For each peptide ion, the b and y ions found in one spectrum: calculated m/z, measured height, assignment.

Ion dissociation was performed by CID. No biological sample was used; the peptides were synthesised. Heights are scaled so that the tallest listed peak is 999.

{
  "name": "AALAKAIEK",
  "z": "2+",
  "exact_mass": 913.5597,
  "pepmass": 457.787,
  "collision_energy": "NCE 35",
  "mzs": [143.081, 147.113, 256.166, 276.155, 294.689, 327.203, 330.208, 384.734, 386.750, 389.239, 422.269, 526.335, 588.372, 639.419, 659.409, 768.461, 772.493],
  "intensities": [30, 70, 170, 50, 10, 80, 20, 10, 999, 30, 310, 30, 250, 80, 430, 170, 180],
  "assignment": ["b2", "y1", "b3", "y2", "y5(2+)", "b4", "y6(2+)", "b8(2+)", "y7(2+)", "y3", "y8(2+)", "b6", "y5", "b7", "y6", "b8", "y7"]
}

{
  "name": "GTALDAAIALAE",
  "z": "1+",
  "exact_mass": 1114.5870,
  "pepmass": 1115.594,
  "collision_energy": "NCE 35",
  "mzs": [600.299, 658.377, 713.383, 784.420, 886.488, 897.504, 957.525, 968.541],
  "intensities": [50, 10, 140, 360, 10, 649, 20, 999],
  "assignment": ["b7", "y7", "b8", "b9", "y9", "b10", "y10", "b11"]
}

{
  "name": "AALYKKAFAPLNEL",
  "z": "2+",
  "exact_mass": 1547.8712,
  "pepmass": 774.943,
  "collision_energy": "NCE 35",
  "mzs": [256.166, 261.145, 373.732, 375.187, 419.229, 482.784, 488.271, 501.785, 531.311, 547.324, 565.832, 585.324, 587.853, 644.874, 647.364, 656.361, 675.419, 703.906, 709.396, 739.424, 746.456, 803.430, 874.467, 893.524, 964.561, 1002.562, 1061.614, 1130.657, 1174.698, 1288.741, 1293.720],
  "intensities": [60, 20, 30, 60, 80, 20, 20, 20, 20, 70, 50, 899, 170, 230, 200, 400, 140, 270, 500, 260, 230, 40, 40, 450, 999, 230, 50, 140, 150, 20, 60],
  "assignment": ["b3", "y2", "b7(2+)", "y3", "b4", "b9(2+)", "y4", "y9(2+)", "b10(2+)", "b5", "y10(2+)", "y5", "b11(2+)", "b12(2+)", "y11(2+)", "y6", "b6", "y12(2+)", "b13(2+)", "y13(2+)", "b7", "y7", "y8", "b8", "b9", "y9", "b10", "y10", "b11", "b12", "y11"]
}

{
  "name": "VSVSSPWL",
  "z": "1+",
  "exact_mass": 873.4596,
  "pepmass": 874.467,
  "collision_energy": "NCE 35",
  "mzs": [318.181, 415.234, 460.240, 502.266, 557.293, 589.298, 688.366, 743.372, 775.398],
  "intensities": [40, 999, 10, 110, 30, 80, 70, 80, 20],
  "assignment": ["y2", "y3", "b5", "y4", "b6", "y5", "y6", "b7", "y7"]
}

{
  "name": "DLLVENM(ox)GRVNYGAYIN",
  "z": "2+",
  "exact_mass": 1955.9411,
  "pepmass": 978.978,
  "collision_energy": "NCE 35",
  "mzs": [342.202, 409.208, 441.271, 537.267, 570.313, 629.316, 684.356, 700.330, 710.848, 739.359, 758.846, 774.877, 808.380, 814.373, 831.392, 856.409, 864.922, 888.413, 913.441, 921.464, 1044.514, 1069.542, 1126.564, 1143.583, 1257.626, 1273.599, 1387.642, 1420.689, 1477.710, 1516.685, 1548.748, 1711.811],
  "intensities": [20, 60, 20, 30, 30, 10, 20, 70, 60, 40, 20, 380, 40, 100, 70, 999, 60, 20, 849, 100, 110, 20, 30, 260, 190, 20, 30, 250, 30, 30, 260, 40],
  "assignment": ["b3", "y3", "b4", "y5", "b5", "b11(2+)", "b6", "y6", "b12(2+)", "b13(2+)", "y13(2+)", "b14(2+)", "y14(2+)", "y7", "b7", "b15(2+)", "y15(2+)", "b8", "y8", "y16(2+)", "b9", "y9", "y10", "b10", "b11", "y11", "y12", "b12", "b13", "y13", "b14", "b15"]
}

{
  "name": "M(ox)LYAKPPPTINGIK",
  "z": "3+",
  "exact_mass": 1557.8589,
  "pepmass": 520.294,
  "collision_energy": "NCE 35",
  "mzs": [261.127, 360.691, 409.217, 420.253, 424.190, 431.261, 468.779, 495.227, 508.268, 532.827, 544.345, 568.345, 623.322, 645.393, 649.877, 706.884, 742.446, 839.499, 936.551],
  "intensities": [90, 20, 50, 20, 80, 10, 190, 20, 50, 50, 10, 130, 20, 20, 999, 80, 60, 20, 80],
  "assignment": ["b2", "b6(2+)", "b7(2+)", "y8(2+)", "b3", "y4", "y9(2+)", "b4", "b9(2+)", "y10(2+)", "y5", "y11(2+)", "b5", "y6", "y12(2+)", "b13(2+)", "y7", "y8", "y9"]
}

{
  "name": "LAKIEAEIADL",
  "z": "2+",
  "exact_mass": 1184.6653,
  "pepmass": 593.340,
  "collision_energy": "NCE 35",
  "mzs": [185.128, 247.129, 313.223, 313.697, 318.166, 426.307, 431.250, 434.761, 470.279, 501.279, 527.793, 536.798, 555.350, 560.293, 626.387, 631.330, 755.430, 760.372, 868.514, 873.456, 939.551, 1001.551, 1054.578, 1072.589],
  "intensities": [20, 180, 40, 20, 100, 50, 170, 90, 130, 30, 999, 90, 230, 110, 120, 120, 340, 40, 450, 100, 430, 70, 190, 20],
  "assignment": ["b2", "y2", "b3", "b6(2+)", "y3", "b4", "y4", "b8(2+)", "b9(2+)", "y9(2+)", "b10(2+)", "y10(2+)", "b5", "y5", "b6", "y6", "b7", "y7", "b8", "y8", "b9", "y9", "b10", "y10"]
}

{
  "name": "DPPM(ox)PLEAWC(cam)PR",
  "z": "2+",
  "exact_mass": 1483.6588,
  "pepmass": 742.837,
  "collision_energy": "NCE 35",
  "mzs": [272.172, 310.140, 432.202, 457.175, 514.753, 588.270, 618.282, 636.797, 667.312, 685.323, 689.319, 796.355, 818.361, 867.392, 931.445, 1028.498, 1053.471, 1175.534, 1213.502, 1272.586],
  "intensities": [30, 30, 100, 170, 30, 10, 80, 999, 40, 559, 170, 80, 80, 50, 10, 669, 80, 40, 50, 110],
  "assignment": ["y2", "b3", "y3", "b4", "y8(2+)", "y9(2+)", "y4", "y10(2+)", "b6", "y11(2+)", "y5", "b7", "y6", "b8", "y7", "y8", "b9", "y9", "b10", "y10"]
}